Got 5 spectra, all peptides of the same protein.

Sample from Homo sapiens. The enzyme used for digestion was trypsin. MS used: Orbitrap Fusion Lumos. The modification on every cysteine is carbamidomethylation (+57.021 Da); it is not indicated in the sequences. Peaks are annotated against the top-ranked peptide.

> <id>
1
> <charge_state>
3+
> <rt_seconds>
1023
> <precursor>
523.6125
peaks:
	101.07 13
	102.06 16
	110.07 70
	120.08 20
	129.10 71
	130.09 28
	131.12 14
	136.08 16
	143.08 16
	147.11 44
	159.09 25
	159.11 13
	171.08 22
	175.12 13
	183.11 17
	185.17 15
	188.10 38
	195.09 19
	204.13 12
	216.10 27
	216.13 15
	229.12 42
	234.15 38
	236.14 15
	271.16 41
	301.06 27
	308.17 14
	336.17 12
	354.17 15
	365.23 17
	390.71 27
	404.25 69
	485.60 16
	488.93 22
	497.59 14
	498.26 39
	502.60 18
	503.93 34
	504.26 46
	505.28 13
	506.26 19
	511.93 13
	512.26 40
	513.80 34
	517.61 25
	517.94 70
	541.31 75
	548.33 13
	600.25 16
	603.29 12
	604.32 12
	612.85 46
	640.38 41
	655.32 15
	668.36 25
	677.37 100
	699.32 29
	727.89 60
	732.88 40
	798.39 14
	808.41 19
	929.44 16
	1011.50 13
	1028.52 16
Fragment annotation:
immonium E	102.06
immonium H	110.07
y1-H2O	129.10
y1-NH3	130.09
y1	147.11
immonium W	159.09
a2	188.10
int. HG	195.09
b2	216.10
y2-H2O	216.13
y2	234.15
y5(2+)	271.16
int. HGL	308.17
y4	404.25
y12(3+)	485.60
p-H2O(3+)	517.61
p-NH3(3+)	517.94
y5	541.31
y9(2+)	548.33
b10-NH3(2+)	603.29
y10(2+)	612.85
y6	640.38
y11-H2O(2+)	668.36
y11(2+)	677.37
y12(2+)	727.89
b7	929.44
b8-NH3	1011.50
b8	1028.52
Hits:
- NTEERLWVHGLSK: 0.99

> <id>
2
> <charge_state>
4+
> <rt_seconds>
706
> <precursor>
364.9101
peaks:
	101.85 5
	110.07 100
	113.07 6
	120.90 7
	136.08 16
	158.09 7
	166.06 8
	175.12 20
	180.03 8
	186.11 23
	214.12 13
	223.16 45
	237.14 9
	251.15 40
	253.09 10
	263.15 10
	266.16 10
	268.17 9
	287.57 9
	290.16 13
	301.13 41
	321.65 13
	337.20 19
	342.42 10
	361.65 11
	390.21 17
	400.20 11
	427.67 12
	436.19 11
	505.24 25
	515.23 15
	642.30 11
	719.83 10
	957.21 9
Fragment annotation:
immonium H	110.07
immonium Y	136.08
y1-NH3	158.09
y1	175.12
int. HV	237.14
int. DH	253.09
b2	301.13
y5(2+)	321.65
y3	390.21
b3	400.20
y7-NH3(2+)	427.67
y7(2+)	436.19
y4	505.24
b4	515.23
y5	642.30
Hits:
- YHVDANDHDQSR: 0.99

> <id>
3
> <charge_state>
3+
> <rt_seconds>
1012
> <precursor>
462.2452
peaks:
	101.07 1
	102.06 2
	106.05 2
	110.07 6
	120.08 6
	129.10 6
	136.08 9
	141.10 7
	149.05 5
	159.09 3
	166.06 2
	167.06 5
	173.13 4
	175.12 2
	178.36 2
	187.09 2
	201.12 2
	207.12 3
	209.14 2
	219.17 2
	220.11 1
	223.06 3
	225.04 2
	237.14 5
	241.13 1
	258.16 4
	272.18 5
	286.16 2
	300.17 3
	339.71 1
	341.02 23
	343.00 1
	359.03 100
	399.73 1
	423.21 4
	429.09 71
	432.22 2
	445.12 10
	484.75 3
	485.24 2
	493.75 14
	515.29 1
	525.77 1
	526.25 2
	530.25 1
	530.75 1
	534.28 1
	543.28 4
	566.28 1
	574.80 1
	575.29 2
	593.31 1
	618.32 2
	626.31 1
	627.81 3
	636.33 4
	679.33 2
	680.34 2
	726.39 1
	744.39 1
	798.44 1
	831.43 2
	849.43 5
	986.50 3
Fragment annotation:
immonium Q	101.07
immonium E	102.06
y1	106.05
immonium H	110.07
immonium W	159.09
a2	272.18
b2	300.17
y9-H2O(2+)	484.75
y9-NH3(2+)	485.24
y9(2+)	493.75
y10-H2O(2+)	534.28
y10(2+)	543.28
y11-NH3(2+)	627.81
y11(2+)	636.33
y6	679.33
y8-H2O	831.43
y8	849.43
y9	986.50
Hits:
- LWVHGLSKEQTS: 0.99

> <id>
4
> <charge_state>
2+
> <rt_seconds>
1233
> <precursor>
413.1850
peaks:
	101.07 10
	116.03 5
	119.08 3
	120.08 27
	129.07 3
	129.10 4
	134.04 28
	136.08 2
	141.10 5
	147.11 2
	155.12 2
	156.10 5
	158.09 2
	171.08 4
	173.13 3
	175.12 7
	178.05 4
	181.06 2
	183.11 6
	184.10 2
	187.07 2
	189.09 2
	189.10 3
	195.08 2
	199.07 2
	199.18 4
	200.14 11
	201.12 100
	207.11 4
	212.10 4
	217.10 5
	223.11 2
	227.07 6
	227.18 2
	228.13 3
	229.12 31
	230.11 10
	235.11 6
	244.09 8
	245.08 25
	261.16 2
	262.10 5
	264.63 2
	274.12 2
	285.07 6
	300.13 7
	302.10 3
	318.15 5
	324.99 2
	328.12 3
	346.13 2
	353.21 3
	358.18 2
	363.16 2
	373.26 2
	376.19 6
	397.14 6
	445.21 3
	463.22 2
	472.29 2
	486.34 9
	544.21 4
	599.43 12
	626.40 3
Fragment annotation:
immonium Q	101.07
y1-H2O	116.03
immonium F	120.08
y1	134.04
int. ST-H2O	171.08
int. ST	189.09
a2	201.12
int. FS-CO	207.11
int. TQ-H2O	212.10
int. FS-H2O	217.10
b2	229.12
int. TQ	230.11
int. FS	235.11
y2-H2O	244.09
y2-NH3	245.08
int. IF	261.16
y2	262.10
y3-NH3	346.13
b3-H2O	358.18
y3	363.16
b3	376.19
b4-H2O	445.21
b4	463.22
Hits:
- DIFSTQD: 0.95

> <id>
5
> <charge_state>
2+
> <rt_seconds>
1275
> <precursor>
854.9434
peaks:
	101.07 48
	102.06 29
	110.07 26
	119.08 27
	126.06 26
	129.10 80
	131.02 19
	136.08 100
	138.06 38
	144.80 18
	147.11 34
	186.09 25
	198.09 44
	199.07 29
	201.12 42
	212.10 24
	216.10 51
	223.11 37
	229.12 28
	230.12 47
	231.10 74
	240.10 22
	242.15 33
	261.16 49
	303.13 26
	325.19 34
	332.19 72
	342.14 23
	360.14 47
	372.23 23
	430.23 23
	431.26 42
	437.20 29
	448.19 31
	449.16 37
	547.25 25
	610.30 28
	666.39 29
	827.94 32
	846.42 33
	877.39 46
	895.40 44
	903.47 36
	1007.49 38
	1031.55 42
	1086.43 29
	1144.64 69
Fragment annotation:
a1	101.07
immonium E	102.06
y1-H2O	129.10
immonium Y	136.08
y1	147.11
b2-H2O	198.09
b2-NH3	199.07
int. QT-H2O	212.10
b2	216.10
int. QT	230.12
int. TE	231.10
int. LQ	242.15
y2	261.16
b3	303.13
y3	332.19
int. TEE	360.14
y4	431.26
b4-H2O	448.19
b4-NH3	449.16
b5-H2O	547.25
p-NH3(2+)	846.42
y8	903.47
y9	1031.55
y10	1144.64
Hits:
- QSSYVLQTEELVANK: 0.99

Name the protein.
Semenogelin-1 (SEMG1, P04279).

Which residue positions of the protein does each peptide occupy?
YHVDANDHDQSR (69-80), NTEERLWVHGLSK (161-173), LWVHGLSKEQTS (166-177), QSSYVLQTEELVANK (191-205), DIFSTQD (252-258).

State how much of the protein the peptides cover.
The peptides cover 51 of the 462 residues, i.e. 11%.